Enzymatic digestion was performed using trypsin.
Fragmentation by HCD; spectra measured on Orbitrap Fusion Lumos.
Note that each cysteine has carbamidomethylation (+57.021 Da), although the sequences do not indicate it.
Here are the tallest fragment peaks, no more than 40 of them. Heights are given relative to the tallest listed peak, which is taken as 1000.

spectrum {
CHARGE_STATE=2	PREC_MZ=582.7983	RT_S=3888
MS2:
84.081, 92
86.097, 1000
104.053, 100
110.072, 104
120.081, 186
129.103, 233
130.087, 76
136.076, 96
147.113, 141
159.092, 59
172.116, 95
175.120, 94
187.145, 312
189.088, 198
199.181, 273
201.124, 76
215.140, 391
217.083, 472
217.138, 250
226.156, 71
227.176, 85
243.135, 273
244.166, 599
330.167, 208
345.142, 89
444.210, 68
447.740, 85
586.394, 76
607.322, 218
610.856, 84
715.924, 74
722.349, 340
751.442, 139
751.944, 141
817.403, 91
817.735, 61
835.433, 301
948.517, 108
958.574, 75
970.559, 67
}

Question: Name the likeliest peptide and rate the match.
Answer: SEILDGLFDR, probability 99%

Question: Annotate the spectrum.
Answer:
| m/z | ion |
|---|---|
| 175.120 | y(1) |
| 607.322 | y(5) |
| 722.349 | y(6) |
| 835.433 | y(7) |
| 948.517 | y(8) |
| 217.083 | b(2) |
| 330.167 | b(3) |
| 189.088 | a(2) |
| 199.181 | internal IL-CO |
| 215.140 | internal EI-CO |
| 227.176 | internal IL |
| 243.135 | internal EI |
| 86.097 | imm. L/I |
| 120.081 | imm. F |

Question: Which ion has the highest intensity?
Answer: Ion: imm. L/I. m/z: 86.097. Corresponds to the immonium ion of leucine or isoleucine.